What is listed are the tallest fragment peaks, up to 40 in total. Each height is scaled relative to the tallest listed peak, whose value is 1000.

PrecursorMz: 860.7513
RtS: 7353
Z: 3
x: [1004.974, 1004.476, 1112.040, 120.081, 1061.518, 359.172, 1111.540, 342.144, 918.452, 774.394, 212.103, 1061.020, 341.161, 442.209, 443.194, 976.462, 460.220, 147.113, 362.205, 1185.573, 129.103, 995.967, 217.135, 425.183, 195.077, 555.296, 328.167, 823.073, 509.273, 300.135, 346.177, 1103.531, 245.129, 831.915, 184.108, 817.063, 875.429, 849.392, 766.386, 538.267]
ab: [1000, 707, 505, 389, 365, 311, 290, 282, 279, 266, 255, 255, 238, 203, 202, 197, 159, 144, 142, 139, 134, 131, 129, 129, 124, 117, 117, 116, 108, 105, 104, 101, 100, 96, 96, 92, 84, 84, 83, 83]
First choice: NPFTLGDSSNPGQTERLQEFSQK (90%)
PTMs: none; Calculated monoisotopic mass: 2579.2252 Da; Mass error: +2.7 ppm; Share of listed intensity explained: 85%; Order taken from the database: N1-P2, G6-D7, S8-N10, P11-E19, S21-Q22
Matched peaks: 120.081 immonium F; 129.103 y1-H2O; 147.113 y1; 184.108 a2; 195.077 b2-NH3; 212.103 b2; 217.135 int(PF-CO); 245.129 int(PF); 328.167 int(PFT-H2O); 341.161 b3-H2O; 342.144 b3-NH3; 346.177 int(PFT); 359.172 b3; 362.205 y3; 442.209 b4-H2O; 443.194 b4-NH3; 460.220 b4; 509.273 y4; 555.296 b5-H2O; 774.394 y13++; 918.452 y16++; 995.967 y18-NH3++; 1004.476 y18++; 1004.974 y18++ isotope; 1061.020 y19++; 1061.518 y19++ isotope; 1111.540 y20++; 1112.040 y20++ isotope

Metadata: The material is from Homo sapiens. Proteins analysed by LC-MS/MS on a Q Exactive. The sample: method: Q Exactive, LC-MS/MS. Digestion was done with trypsin. How were the ions fragmented? By HCD.